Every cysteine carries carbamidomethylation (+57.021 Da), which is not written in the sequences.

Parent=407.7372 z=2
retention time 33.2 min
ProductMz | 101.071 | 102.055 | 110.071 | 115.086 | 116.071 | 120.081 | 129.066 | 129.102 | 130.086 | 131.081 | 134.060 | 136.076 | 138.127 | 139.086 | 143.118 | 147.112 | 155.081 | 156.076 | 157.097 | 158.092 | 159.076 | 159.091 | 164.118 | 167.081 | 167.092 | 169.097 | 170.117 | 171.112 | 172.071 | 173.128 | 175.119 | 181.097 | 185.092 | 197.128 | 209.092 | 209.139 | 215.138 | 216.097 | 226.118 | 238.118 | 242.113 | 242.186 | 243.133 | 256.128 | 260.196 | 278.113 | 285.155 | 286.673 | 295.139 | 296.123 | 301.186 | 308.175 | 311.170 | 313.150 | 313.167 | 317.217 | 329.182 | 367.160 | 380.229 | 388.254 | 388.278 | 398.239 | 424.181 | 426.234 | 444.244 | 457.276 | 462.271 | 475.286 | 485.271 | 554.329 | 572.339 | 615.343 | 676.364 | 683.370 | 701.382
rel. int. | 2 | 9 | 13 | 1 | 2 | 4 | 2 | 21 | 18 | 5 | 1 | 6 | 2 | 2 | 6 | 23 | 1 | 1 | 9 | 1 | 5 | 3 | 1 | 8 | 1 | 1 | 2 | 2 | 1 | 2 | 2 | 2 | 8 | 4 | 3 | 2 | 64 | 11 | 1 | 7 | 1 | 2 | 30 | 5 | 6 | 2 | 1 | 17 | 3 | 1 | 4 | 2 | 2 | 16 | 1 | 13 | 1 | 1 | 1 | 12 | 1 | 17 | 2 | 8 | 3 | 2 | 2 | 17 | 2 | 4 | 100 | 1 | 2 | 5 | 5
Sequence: IEPSAGLK (secure)
PTMs: none; Chemical formula: C36H63N9O12; Monoisotopic mass: 813.4596 Da; Matched intensity: 80%; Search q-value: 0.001; Taxon: Brugia malayi; Observed mass: 813.460 Da
Fragment ions: AG-CO internal 101.071; E immonium 102.055; AG internal 129.066; y1-H2O 129.102; y1-NH3 130.086; SA-CO internal 131.081; GL-CO internal 143.118; y1 147.112; PS-CO internal 157.097; SA internal 159.076; PS-H2O internal 167.081; GL internal 171.112; PS internal 185.092; a2 215.138; SAG internal 216.097; PSA-H2O internal 238.118; y2-H2O 242.186; b2 243.133; PSA internal 256.128; y2 260.196; y6^2 286.673; PSAG internal 313.150; y3 317.217; SAGL internal 329.182; y4 388.254; PSAGL internal 426.234; y5-H2O 457.276; y5 475.286; y6-H2O 554.329; y6 572.339; y7-H2O 683.370; y7 701.382

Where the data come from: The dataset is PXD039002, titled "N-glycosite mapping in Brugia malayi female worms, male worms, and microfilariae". The specimen is from Brugia malayi. Sample details: material: microfilariae; time: microfilariae; treatment: PNGase F deglycosylation in 18O water; extract: total tryptic peptides (no enrichment). Protein cleavage by trypsin. Run on Q Exactive, fragmented with HCD.